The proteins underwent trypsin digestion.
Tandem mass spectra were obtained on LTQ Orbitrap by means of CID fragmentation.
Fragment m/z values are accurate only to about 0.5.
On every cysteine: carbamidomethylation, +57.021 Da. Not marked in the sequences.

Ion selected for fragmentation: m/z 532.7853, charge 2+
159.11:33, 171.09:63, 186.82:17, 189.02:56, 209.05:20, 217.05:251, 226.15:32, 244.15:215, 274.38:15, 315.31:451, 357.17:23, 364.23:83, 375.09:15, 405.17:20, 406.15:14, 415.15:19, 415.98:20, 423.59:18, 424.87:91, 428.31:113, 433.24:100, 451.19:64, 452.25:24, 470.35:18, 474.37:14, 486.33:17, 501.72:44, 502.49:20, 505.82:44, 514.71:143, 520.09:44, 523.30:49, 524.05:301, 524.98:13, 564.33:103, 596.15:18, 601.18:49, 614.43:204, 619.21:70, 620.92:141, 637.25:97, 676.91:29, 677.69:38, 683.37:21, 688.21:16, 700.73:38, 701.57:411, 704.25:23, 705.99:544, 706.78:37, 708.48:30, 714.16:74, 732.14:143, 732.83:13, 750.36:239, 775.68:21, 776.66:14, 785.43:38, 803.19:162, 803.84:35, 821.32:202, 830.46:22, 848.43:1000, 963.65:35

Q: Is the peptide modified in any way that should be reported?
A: No reportable modification.

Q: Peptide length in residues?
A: 10 residues in total.

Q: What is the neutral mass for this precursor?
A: The m/z less the proton mass (1.00728), all multiplied by 2, is 1063.556 Da.

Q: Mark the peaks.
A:
244.15	y2
315.31	y3
428.31	y4
614.43	y6
701.57	y7
848.43	y8
424.87	y8 2+
963.65	y9
217.05	b2
364.23	b3
451.19	b4
637.25	b6
750.36	b7
821.32	b8
226.15	y2-H2O
683.37	y7-H2O
830.46	y8-H2O
433.24	b4-H2O
619.21	b6-H2O
189.02	a2
524.05	precursor-H2O 2+
452.25	b4 13C

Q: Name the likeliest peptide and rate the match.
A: {"TDFSSVIAPK": "99%"}

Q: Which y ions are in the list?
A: y2, y3, y4, y6, y7, y8 and y9.

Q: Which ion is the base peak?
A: The peak at m/z 848.43 belongs to y8, i.e. the last 8 residues (FSSVIAPK), charge 1+.

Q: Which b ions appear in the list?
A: b2, b3, b4, b6, b7 and b8.